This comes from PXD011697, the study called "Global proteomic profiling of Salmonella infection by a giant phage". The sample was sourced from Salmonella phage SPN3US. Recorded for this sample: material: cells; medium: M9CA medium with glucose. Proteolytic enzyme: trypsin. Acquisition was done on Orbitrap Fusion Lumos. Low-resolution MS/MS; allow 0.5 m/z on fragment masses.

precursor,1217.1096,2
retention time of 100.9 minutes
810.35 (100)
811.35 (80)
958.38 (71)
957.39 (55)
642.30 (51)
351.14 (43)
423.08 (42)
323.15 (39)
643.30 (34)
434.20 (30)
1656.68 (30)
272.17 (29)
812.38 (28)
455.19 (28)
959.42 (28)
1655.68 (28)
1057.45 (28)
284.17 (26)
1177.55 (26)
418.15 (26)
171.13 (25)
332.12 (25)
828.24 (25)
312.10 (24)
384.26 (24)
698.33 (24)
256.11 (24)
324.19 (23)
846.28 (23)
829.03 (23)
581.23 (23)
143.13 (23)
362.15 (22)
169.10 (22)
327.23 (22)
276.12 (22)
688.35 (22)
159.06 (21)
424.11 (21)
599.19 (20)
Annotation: 272.17 -> y2, 642.30 -> y6, 810.35 -> y8, 957.39 -> y9, 828.24 -> y16^2, 171.13 -> b2, 143.13 -> a2, 159.06 -> Imm-W
Interpretation: AVFDC(cam)WPGPVTFVFPAPATTPR (0.90)
Mods: carbamidomethylation on C5; Calculated mass: 2432.1987 Da; Cleavages seen: 6 of 21; Residues whose order the peaks leave open: A1-V2, F3-W6, P7-V13, P15-A16, P17-T20, P21-R22